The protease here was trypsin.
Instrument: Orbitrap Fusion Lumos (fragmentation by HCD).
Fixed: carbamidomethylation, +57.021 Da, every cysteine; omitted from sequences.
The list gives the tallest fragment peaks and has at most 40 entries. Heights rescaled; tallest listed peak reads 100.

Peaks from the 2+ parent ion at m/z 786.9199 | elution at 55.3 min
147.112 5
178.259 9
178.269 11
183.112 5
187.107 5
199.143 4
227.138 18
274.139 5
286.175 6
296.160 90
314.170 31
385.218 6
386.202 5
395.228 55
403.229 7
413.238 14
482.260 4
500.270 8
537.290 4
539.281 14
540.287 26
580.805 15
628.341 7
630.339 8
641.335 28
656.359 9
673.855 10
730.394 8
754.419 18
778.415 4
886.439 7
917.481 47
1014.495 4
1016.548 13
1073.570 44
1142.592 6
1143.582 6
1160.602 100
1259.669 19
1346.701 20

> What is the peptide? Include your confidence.
(ac)-ALSVSGVYLTHQQK (confident)

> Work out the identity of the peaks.
y1: 147.112
y3: 403.229
y4: 540.287
y5: 641.335
y6: 754.419
y7: 917.481
y8: 1016.548
y9: 1073.570
y9^2: 537.290
y10: 1160.602
y10^2: 580.805
y11: 1259.669
y11^2: 630.339
y12: 1346.701
y12^2: 673.855
y13^2: 730.394
b2: 227.138
b3: 314.170
b4: 413.238
b5: 500.270
b7: 656.359
y3-H2O: 385.218
y3-NH3: 386.202
y10-H2O: 1142.592
y10-NH3: 1143.582
b3-H2O: 296.160
b4-H2O: 395.228
b5-H2O: 482.260
b6-H2O: 539.281
a2: 199.143
a3: 286.175
internal SV: 187.107
internal SVS: 274.139

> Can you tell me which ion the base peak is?
Assignment for m/z 1160.602: y10, i.e. the last 10 residues (SGVYLTHQQK), charge 1+.

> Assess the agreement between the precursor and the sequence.
We calculate m/z 786.9227, so the error is -3.5 ppm.

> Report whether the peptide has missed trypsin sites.
The peptide contains none.

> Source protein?
NADH dehydrogenase [ubiquinone] 1 beta subcomplex subunit 9 (NDUFB9, A0A8I5MUP4, Papio anubis), residues 46 to 59.